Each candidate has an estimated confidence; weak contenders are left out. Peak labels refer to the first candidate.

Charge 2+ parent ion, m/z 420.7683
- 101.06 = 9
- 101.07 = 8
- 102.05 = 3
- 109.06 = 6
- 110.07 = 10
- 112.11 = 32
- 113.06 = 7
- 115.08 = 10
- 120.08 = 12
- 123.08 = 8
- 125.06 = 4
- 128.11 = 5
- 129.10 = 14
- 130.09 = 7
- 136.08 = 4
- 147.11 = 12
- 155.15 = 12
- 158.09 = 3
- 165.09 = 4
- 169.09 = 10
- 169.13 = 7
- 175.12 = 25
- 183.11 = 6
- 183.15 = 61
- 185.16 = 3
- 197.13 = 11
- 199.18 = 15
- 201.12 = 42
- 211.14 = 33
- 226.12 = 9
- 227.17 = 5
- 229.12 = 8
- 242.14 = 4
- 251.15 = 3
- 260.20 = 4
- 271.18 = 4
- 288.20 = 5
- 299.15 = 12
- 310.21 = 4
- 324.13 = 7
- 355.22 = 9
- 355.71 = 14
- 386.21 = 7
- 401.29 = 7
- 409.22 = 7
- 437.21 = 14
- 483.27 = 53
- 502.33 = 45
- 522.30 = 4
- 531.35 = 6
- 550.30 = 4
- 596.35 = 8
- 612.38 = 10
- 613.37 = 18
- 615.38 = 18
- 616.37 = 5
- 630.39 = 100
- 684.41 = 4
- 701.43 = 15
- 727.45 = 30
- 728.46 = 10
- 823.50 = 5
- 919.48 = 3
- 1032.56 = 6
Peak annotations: 101.07 -> Imm-Q; 112.11 -> a1; 158.09 -> y1-NH3; 175.12 -> y1; 183.15 -> a2; 199.18 -> internal LL-CO; 211.14 -> b2; 227.17 -> internal LL; 271.18 -> y2-NH3; 288.20 -> y2; 401.29 -> y3; 502.33 -> y4; 612.38 -> y5-H2O; 613.37 -> y5-NH3; 630.39 -> y5; 684.41 -> y6-NH3; 701.43 -> y6
Proposed sequence: [+26.0157]-IAQTLLR 0.80
Neutral mass: 839.522 Da

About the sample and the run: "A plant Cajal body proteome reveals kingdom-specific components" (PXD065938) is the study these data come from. The sample analysed here came from Nicotiana benthamiana. Recorded for this sample: material: leaf nuclear fractions and isolated Cajal bodies; extract: fluorescence-activated sorted nuclei and particles, crosslink reversed; method: label-free, Orbitrap Exploris 480, top20 HCD; pooled peak list. Digestion was done with trypsin. Fragment m/z values are singly charged equivalents where a charge could be assigned, and as recorded otherwise.